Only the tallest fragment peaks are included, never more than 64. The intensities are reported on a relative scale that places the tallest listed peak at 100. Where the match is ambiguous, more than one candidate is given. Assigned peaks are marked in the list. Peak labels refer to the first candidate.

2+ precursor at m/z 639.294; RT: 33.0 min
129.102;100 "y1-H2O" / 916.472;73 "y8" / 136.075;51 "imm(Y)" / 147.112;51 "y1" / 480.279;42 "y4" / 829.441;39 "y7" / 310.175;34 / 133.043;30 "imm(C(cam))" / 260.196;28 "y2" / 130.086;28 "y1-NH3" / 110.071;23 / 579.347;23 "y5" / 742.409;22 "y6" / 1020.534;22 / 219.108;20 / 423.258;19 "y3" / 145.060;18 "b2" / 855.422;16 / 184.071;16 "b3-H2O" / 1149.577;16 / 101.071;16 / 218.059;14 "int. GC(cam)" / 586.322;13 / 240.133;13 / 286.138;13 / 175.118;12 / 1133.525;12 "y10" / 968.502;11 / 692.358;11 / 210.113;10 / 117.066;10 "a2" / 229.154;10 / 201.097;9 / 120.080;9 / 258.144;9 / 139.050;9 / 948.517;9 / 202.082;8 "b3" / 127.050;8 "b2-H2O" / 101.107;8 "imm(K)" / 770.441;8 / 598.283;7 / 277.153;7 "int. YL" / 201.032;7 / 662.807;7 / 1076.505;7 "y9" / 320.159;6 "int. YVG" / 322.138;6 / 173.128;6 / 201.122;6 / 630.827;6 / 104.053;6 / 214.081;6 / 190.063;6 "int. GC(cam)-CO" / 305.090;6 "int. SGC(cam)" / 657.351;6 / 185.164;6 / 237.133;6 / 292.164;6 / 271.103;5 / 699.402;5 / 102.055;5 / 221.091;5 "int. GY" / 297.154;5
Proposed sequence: GSGC(cam)SSYVGYLK 99%
Explained intensity: 62%
Bond coverage: 10 of 11
Probably mixed in: KESYAIYIYK, 2+, precursor 639.34. Ions: b2 258.144, y2 310.175, y4 586.322, b6 692.358, y5 699.402, y6 770.441, b7 855.422, b8 968.502, y8 1020.534, y9 1149.577

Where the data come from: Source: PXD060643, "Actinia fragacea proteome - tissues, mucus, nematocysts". The biological material was derived from Actinia fragacea. Sample conditions: extract: SDT buffer protein extract, trypsin digest. Proteolysis: trypsin. Acquired on Q Exactive HF with HCD.